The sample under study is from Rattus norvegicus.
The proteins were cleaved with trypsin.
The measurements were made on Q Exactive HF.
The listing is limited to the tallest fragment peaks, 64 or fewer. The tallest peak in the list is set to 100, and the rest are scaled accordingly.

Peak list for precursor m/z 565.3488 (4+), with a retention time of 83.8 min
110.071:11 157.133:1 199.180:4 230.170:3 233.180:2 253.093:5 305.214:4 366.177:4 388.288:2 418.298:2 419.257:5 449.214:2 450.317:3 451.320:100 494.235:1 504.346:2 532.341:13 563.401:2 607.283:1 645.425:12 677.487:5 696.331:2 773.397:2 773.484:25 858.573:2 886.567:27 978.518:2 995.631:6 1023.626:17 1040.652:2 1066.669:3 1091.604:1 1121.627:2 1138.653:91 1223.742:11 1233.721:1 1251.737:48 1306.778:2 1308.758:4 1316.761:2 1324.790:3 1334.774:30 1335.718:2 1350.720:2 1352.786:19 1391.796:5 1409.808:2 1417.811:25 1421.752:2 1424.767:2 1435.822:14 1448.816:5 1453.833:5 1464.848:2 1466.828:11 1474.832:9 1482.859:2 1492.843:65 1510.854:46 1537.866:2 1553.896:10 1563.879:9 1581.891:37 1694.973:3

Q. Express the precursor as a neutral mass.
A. In daltons, 2257.366, from (m/z − 1.00728) × 4.

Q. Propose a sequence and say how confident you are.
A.
  [TMTpro]-NILQLHDLTTGALLK[TMTpro] (high, 99%)

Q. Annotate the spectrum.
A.
451.320	y1
1138.653	b7
1492.843	b11-H2O
1251.737	b8
1510.854	b11
1581.891	b12
1334.774	b9-H2O
886.567	b5
773.484	b4
1352.786	b9
1023.626	b6
1435.822	b10-H2O
532.341	b2
645.425	b3
110.071	immonium H
1223.742	a8
1553.896	a12
1563.879	b12-H2O
995.631	a6
1453.833	b10
419.257	b1
677.487	y3
253.093	internal-HD
305.214	tag ion
366.177	internal-LHD
1324.790	a9
1694.973	b13
1482.859	a11
1121.627	b7-NH3
858.573	a5
504.346	a2
1233.721	b8-H2O
494.235	internal-QLHD